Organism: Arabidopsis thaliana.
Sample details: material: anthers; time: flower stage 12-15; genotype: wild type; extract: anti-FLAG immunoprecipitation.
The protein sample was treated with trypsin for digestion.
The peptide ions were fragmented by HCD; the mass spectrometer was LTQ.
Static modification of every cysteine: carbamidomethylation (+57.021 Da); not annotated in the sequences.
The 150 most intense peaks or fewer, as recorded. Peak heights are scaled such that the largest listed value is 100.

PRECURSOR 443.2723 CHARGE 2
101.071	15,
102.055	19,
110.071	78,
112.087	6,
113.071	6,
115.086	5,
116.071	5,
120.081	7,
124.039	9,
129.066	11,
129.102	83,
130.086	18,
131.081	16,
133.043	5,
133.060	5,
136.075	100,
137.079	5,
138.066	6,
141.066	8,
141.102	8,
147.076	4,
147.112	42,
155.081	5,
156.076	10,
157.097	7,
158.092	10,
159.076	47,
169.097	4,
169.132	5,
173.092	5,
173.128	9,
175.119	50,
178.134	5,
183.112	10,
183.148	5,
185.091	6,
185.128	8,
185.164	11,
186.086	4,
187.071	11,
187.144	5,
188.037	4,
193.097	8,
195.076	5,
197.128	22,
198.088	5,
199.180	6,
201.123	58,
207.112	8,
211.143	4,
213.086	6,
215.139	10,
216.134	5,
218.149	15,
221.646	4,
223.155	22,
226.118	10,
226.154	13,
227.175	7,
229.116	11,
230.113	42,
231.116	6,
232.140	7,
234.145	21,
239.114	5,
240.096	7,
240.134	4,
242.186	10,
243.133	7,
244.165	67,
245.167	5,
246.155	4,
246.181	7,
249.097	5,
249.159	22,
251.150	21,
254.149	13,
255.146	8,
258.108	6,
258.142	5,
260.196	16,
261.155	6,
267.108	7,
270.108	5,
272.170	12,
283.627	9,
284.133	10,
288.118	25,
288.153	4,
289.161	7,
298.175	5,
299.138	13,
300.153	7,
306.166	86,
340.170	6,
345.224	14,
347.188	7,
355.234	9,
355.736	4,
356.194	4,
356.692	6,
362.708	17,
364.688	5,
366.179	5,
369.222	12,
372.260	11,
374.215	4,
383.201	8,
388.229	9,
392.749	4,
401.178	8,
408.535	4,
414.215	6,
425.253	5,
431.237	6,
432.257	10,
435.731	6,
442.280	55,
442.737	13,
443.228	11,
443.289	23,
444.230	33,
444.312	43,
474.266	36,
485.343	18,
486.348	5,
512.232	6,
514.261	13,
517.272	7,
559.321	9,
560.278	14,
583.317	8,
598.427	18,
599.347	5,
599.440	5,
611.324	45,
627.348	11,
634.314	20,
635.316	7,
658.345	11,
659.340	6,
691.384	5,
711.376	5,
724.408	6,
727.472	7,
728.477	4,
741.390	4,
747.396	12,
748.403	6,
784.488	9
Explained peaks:
ion	m/z
y1-H2O	129.102
y2	244.165
b2	159.076
y1	147.112
b3	288.118
E immonium	102.055
y1-NH3	130.086
y5	598.427
y4	485.343
a2	131.081
y2-H2O	226.154
y3	372.260
y7	784.488
y3-NH3	355.234
b2-H2O	141.066
y6	727.472
b3-H2O	270.108
y4 iso1	486.348
y2 iso1	245.167
y6 iso1	728.477
y7 2+	392.749
What it could be:
1. TGEIIKPK (confidence 99%)
Modifications: none | Chemical formula: C40H72N10O12 | Calculated monoisotopic mass: 884.5331 Da | Error: -3.5 ppm | Cleavages seen: 7 of 7 | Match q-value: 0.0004 | Neutral mass: 884.530 Da | Order taken from the database: none